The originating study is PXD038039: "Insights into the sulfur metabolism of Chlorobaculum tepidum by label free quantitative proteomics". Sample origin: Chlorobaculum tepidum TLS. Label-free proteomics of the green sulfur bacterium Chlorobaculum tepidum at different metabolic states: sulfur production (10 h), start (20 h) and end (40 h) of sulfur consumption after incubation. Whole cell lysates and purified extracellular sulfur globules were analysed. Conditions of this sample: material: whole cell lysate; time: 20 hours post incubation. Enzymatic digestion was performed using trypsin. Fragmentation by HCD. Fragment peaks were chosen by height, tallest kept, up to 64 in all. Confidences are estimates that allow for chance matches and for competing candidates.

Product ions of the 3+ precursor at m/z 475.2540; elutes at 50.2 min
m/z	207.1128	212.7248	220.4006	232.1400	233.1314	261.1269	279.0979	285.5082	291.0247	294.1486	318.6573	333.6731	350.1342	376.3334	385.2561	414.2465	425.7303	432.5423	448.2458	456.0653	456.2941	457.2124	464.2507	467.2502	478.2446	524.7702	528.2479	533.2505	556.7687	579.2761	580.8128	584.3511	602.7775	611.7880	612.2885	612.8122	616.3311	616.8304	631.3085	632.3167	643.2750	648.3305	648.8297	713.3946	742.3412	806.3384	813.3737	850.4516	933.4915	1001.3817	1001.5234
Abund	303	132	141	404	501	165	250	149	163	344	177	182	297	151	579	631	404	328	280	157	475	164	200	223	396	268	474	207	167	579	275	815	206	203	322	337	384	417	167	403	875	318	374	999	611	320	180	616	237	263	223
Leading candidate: KALNM(ox)HEQAPLR
ID confidence: 0.99
Close rivals: n/a
Chemical formula: C60H102N20O18S
Calculated mass: 1422.7402 Da
Explained intensity: 36%
Backbone bonds with an ion: 7 of 11
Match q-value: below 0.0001
From protein: Pyruvate flavodoxin/ferrodoxin oxidoreductase (nifJ, Q8KC02)
Residues: 771-782
Taxon: Chlorobaculum tepidum
Measured neutral mass: 1422.740 Da
Annotated peaks: {"385.2561": "y(3)", "456.2941": "y(4)", "584.3511": "y(5)", "713.3946": "y(6)", "850.4516": "y(7)", "425.7303": "y(7)++", "612.8122": "y(10)++", "648.3305": "y(11)++", "933.4915": "y(8)-CH4SO", "580.8128": "y(10)-CH4SO++", "616.3311": "y(11)-CH4SO++", "616.8304": "y(11)-CH4SO++ isotope", "648.8297": "y(11)++ isotope"}
Probable second peptide in the scan: AAYDAYM(ox)K (2+, m/z 474.71): y(2) 294.1486, y(3) 457.2124, y(4) 528.2479, y(5) 643.2750, y(6) 806.3384